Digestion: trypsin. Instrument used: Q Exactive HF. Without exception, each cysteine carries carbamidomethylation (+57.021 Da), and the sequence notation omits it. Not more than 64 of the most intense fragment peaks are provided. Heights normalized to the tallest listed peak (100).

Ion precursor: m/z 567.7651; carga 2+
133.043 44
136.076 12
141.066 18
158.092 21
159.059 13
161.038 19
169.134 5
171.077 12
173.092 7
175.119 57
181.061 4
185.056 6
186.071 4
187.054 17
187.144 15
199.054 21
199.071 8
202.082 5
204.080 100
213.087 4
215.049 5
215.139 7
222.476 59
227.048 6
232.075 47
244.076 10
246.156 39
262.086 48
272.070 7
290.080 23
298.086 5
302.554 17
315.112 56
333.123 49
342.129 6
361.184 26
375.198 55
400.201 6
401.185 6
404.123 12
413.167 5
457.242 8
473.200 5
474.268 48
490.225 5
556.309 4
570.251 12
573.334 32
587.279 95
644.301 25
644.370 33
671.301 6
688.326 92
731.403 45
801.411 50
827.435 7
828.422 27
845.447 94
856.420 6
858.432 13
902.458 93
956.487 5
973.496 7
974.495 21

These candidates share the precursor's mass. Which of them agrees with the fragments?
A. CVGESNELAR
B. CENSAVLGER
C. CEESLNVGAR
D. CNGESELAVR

B, that is, CENSAVLGER. Ion types: b and y; matched: 3 for A, 10 for B, 5 for C and 2 for D.

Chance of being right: 99%
Peak assignments:
* 175.119 = y1
* 361.184 = y3
* 474.268 = y4
* 573.334 = y5
* 644.370 = y6
* 731.403 = y7
* 845.447 = y8
* 974.495 = y9
* 290.080 = b2
* 404.123 = b3
* 158.092 = y1-NH3
* 457.242 = y4-NH3
* 556.309 = y5-NH3
* 827.435 = y8-H2O
* 828.422 = y8-NH3
* 956.487 = y9-H2O
* 272.070 = b2-H2O
* 133.043 = a1
* 262.086 = a2